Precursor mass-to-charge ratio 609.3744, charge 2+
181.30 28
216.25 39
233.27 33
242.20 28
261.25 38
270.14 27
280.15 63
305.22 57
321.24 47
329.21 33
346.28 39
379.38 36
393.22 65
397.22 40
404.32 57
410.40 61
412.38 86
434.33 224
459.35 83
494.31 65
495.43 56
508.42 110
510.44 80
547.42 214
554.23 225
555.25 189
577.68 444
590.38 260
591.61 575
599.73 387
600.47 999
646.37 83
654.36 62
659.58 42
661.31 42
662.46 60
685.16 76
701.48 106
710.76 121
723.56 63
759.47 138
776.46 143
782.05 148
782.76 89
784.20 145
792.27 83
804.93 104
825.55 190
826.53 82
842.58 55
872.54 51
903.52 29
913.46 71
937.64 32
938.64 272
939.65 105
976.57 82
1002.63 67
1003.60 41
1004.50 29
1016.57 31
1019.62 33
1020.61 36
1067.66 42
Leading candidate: M(+15.99)K(+4.03)LDYILGLK(+4.03)
Probability correct: 99%
Other candidates: none found
Modifications: oxidation on M1, a SILAC label on K2 and a SILAC label on K10
Molecular formula: C56H88[2H]8N12O15S
Monoisotopic mass: 1216.7341 Da
Error: +0.1 ppm
Bonds covered: 7 of 9
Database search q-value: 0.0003
Protein match: Small ribosomal subunit protein uS4 (RPS9, P46781)
Protein positions: 92-101
Taxon: Homo sapiens
Observed mass: 1216.734 Da
Order taken from the database: M1-K2, G8-L9
Labelled peaks:
181.30 28 n/a
216.25 39 n/a
233.27 33 n/a
242.20 28 n/a
261.25 38 n/a
270.14 27 n/a
280.15 63 b2
305.22 57 n/a
321.24 47 y3
329.21 33 n/a
346.28 39 n/a
379.38 36 n/a
393.22 65 b3
397.22 40 n/a
404.32 57 n/a
410.40 61 n/a
412.38 86 n/a
434.33 224 y4
459.35 83 n/a
494.31 65 n/a
495.43 56 n/a
508.42 110 b4
510.44 80 n/a
547.42 214 y5
554.23 225 n/a
555.25 189 n/a
577.68 444 n/a
590.38 260 n/a
591.61 575 n/a
599.73 387 n/a
600.47 999 prec-H2O++
646.37 83 n/a
654.36 62 b5-NH3
659.58 42 n/a
661.31 42 n/a
662.46 60 n/a
685.16 76 n/a
701.48 106 n/a
710.76 121 n/a
723.56 63 n/a
759.47 138 n/a
776.46 143 n/a
782.05 148 n/a
782.76 89 n/a
784.20 145 n/a
792.27 83 n/a
804.93 104 n/a
825.55 190 y7
826.53 82 y7 M+1
842.58 55 n/a
872.54 51 n/a
903.52 29 n/a
913.46 71 n/a
937.64 32 n/a
938.64 272 y8
939.65 105 y8 M+1
976.57 82 n/a
1002.63 67 n/a
1003.60 41 n/a
1004.50 29 n/a
1016.57 31 n/a
1019.62 33 n/a
1020.61 36 n/a
1067.66 42 b9

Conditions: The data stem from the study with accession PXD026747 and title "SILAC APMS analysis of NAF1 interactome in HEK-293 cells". Taxonomy: Homo sapiens. Experimental condition: strain: Flp-In T-REx 293; material: cells; time: 3 h induction. Proteolytic enzyme: trypsin. Instrument = LTQ Orbitrap Elite. The fragment scans are low resolution (about ±0.5 m/z).